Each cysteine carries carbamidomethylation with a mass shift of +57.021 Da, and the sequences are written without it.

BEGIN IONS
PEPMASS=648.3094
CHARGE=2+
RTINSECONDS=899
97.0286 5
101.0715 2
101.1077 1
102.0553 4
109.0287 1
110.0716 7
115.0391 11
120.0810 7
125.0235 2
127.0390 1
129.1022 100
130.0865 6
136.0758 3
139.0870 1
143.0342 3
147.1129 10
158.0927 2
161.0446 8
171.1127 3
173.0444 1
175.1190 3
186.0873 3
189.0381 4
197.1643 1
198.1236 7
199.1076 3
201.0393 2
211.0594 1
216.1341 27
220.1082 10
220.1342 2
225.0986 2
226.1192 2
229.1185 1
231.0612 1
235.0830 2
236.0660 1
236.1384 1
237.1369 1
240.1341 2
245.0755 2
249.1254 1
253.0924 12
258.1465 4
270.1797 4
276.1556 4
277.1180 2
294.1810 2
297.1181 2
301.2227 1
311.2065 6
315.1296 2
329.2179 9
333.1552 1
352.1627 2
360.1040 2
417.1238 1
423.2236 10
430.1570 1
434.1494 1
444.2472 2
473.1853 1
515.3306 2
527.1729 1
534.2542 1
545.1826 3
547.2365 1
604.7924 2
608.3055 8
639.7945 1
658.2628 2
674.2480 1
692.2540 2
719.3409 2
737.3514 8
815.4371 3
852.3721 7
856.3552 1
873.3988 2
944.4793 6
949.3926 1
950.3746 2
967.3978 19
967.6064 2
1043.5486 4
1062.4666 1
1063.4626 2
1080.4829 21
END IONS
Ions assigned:
147.1129  y1 +K
276.1556  y2 +E
423.2236  y3 +F
608.3055  y5 +GQ
737.3514  y6 +E
852.3721  y7 +D
967.3978  y8 +D
1080.4829  y9 +I
604.7924  y10(2+) +K
216.1341  b2 +SK
329.2179  b3 +I
444.2472  b4 +D
873.3988  b8
129.1022  y1-H2O
130.0865  y1-NH3
258.1465  y2-H2O
534.2542  y4-NH3
719.3409  y6-H2O
949.3926  y8-H2O
950.3746  y8-NH3
1062.4666  y9-H2O
1063.4626  y9-NH3
198.1236  b2-H2O
199.1076  b2-NH3
311.2065  b3-H2O
301.2227  a3
639.7945  precursor-NH3(2+)
158.0927  internal GQ-CO
186.0873  internal GQ
229.1185  internal ID
231.0612  internal DD
245.0755  internal DE
249.1254  internal FE-CO
277.1180  internal FE
297.1181  internal EGQ-H2O
315.1296  internal EGQ
333.1552  internal GQF
360.1040  internal DDE
417.1238  internal DDEG
430.1570  internal DEGQ
473.1853  internal IDDE
101.0715  imm Q
101.1077  imm K
102.0553  imm E
120.0810  imm F
Call: SKIDDEGQFEK
Probability correct: 99%
Modifications: none; Calculated monoisotopic mass: 1294.6041 Da; Error: +0.1 ppm; Intensity explained: 70%; Source protein: Nucleoplasmin-like domain-containing protein (PF3D7_0813300, C0H4U4); Location: 252-262; Species: Plasmodium falciparum

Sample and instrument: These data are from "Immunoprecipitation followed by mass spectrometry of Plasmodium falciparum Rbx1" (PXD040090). The sample under study is from Plasmodium falciparum 3D7. Interaction partners of the Plasmodium falciparum RING-box protein Rbx1 were identified by Myc-Trap immunoprecipitation from parasites episomally expressing myc-tagged PfRbx1. Wild type D10 parasites processed the same way served as the control, with three experiments each. Recorded for this sample: genotype: episomal PfRbx1-myc expression; treatment: Myc-Trap immunoprecipitation; extract: anti-Myc immunoprecipitate eluate. The peptides come from proteins digested with trypsin. Acquired on Q Exactive HF with HCD.